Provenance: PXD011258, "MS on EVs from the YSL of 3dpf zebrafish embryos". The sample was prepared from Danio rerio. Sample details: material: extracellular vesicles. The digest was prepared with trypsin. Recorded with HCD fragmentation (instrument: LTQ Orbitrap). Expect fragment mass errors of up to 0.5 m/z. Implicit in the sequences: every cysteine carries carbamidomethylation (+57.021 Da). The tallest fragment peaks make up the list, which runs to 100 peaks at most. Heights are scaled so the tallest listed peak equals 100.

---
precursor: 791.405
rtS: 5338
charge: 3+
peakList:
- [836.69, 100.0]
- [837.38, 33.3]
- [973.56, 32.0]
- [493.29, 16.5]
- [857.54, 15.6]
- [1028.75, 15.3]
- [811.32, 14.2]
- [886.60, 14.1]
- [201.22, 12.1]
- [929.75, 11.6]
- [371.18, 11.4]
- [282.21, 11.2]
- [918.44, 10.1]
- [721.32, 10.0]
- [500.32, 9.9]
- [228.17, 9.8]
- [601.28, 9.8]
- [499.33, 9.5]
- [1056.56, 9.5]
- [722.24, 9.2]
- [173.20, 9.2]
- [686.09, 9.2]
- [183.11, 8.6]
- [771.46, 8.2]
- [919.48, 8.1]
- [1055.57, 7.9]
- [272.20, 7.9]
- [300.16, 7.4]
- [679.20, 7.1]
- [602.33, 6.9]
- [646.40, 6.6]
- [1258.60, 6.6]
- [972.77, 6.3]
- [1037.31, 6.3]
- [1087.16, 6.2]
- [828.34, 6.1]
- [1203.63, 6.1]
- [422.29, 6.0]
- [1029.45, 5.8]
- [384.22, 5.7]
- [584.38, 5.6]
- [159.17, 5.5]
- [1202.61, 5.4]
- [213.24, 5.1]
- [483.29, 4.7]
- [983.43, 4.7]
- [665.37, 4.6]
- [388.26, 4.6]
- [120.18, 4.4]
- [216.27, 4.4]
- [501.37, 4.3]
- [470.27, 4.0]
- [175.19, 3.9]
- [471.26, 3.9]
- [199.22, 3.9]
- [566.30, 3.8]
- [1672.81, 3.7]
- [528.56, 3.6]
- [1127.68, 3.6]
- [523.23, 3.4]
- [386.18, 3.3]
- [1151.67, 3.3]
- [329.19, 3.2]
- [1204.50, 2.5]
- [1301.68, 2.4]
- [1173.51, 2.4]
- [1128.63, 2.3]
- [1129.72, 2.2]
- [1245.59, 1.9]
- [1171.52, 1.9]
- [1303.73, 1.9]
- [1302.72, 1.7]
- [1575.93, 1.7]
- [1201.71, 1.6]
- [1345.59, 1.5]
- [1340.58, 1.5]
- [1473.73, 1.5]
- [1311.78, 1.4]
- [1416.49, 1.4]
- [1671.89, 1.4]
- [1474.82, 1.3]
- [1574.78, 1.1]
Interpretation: VTVQSSVPTGDVFHFAVTPNNR [confident, 99%]
Mods: none
Monoisotopic mass: 2371.1921 Da
Intensity explained: 46%
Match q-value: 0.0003
Source protein: Pregnancy zone protein isoform X5 (a2m3a, A0A8M6YXV1)
Precursor neutral mass: 2371.193 Da
Residues whose order the peaks leave open: V1-T2, Q4-S5, S6-V7, G10-D11, P19-N21
Peak labels: [(120.18, "F immonium"), (173.20, "a(2)"), (175.19, "y(1)"), (183.11, "b(2)-H2O"), (201.22, "b(2)"), (282.21, "b(3)-H2O"), (300.16, "b(3)"), (483.29, "y(4)-NH3"), (500.32, "y(4)"), (501.37, "y(4) isotope"), (528.56, "y(9)++"), (601.28, "y(5)"), (686.09, "y(19)-H2O+++ or y(19)-NH3+++"), (771.46, "y(7)"), (836.69, "y(15)++"), (837.38, "b(16)++"), (918.44, "y(8)"), (929.75, "y(17)++"), (1037.31, "y(19)++"), (1055.57, "y(9)"), (1202.61, "y(10)"), (1301.68, "y(11)"), (1302.72, "y(11) isotope"), (1473.73, "y(13)"), (1474.82, "y(13) isotope"), (1574.78, "y(14)"), (1671.89, "y(15)"), (1672.81, "b(16)")]